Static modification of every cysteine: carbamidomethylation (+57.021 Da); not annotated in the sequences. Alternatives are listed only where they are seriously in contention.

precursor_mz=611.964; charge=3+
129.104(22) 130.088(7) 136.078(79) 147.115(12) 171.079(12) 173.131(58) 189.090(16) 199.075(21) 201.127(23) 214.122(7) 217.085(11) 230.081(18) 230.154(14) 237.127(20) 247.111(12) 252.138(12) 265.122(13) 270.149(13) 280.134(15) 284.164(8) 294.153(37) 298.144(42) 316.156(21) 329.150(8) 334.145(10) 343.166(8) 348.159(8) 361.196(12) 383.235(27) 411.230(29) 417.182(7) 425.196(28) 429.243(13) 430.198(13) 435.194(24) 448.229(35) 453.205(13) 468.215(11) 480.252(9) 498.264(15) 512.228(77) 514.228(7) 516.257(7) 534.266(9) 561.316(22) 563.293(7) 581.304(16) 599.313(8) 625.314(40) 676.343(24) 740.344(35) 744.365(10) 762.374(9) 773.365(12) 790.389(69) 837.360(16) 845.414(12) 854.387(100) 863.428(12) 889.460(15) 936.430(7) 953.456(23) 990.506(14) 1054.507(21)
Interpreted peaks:
147.115  y1 +K
294.153  y2 +M[Oxidation]
425.196  y3 +M
512.228  y4 +S
625.314  y5 +L
740.344  y6 +D
854.387  y7 +N
953.456  y8 +V
1054.507  y9 +T
217.085  b2 +ES
316.156  b3 +V
429.243  b4 +L
129.104  y1-H2O
130.088  y1-NH3
230.154  y2-CH4SO
361.196  y3-CH4SO
448.229  y4-CH4SO
561.316  y5-CH4SO
676.343  y6-CH4SO
790.389  y7-CH4SO
837.360  y7-NH3
889.460  y8-CH4SO
936.430  y8-NH3
990.506  y9-CH4SO
199.075  b2-H2O
298.144  b3-H2O
411.230  b4-H2O
498.264  b5-H2O
599.313  b6-H2O
762.374  b7-H2O
863.428  b8-H2O
189.090  a2
173.131  int. LS-CO
201.127  int. LS
214.122  int. VN
230.081  int. ND
237.127  int. TY-CO
247.111  int. TY-H2O
265.122  int. TY
329.150  int. VND
343.166  int. NDL
430.198  int. TVND
453.205  int. STYT
136.078  imm(Y)
Shortlist:
1. ESVLSTYTVNDLSMM[Oxidation]K (95%)
Chemical formula: C77H128N18O29S2 | Matched intensity: 82% | Species: Homo sapiens | Residues whose order the peaks leave open: E1-S2, S5-Y7

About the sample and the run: The specimen is from Homo sapiens. The protein sample was treated with trypsin for digestion. Spectra were acquired by HCD fragmentation.